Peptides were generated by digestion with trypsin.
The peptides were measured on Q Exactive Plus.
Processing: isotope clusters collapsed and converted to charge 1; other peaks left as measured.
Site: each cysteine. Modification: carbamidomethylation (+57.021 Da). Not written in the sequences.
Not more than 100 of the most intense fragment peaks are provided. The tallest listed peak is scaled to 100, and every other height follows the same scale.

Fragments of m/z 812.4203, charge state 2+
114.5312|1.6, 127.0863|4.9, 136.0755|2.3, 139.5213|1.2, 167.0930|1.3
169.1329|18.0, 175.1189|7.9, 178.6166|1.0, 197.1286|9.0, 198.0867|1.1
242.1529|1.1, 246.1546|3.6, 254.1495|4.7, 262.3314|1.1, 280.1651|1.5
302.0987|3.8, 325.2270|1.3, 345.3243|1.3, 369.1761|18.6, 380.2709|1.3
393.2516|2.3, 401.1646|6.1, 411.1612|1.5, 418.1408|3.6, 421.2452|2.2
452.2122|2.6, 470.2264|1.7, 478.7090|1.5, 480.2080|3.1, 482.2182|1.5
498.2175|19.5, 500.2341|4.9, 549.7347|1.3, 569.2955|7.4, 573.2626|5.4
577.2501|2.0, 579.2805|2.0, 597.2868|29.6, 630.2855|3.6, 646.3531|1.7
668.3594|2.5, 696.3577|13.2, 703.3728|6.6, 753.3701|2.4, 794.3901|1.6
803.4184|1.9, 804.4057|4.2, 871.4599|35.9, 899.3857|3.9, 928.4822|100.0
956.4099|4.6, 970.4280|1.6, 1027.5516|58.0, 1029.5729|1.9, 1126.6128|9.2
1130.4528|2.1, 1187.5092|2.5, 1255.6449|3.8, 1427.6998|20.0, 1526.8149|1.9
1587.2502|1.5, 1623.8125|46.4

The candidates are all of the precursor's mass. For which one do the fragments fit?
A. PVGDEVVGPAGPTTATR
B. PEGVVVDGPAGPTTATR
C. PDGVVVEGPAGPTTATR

(A)

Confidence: 0.99
Ion assignments: {"169.1329": "a2", "175.1189": "y1", "197.1286": "b2", "254.1495": "b3", "302.0987": "int(GDE)", "369.1761": "b4", "401.1646": "int(VGDE)", "470.2264": "a5", "480.2080": "b5-H2O", "498.2175": "b5", "569.2955": "a6", "579.2805": "b6-H2O", "597.2868": "b6", "646.3531": "y6", "668.3594": "a7", "696.3577": "b7", "703.3728": "y7", "753.3701": "b8", "803.4184": "p-H2O^2", "871.4599": "y9", "928.4822": "y10", "1027.5516": "y11", "1126.6128": "y12", "1427.6998": "y15"}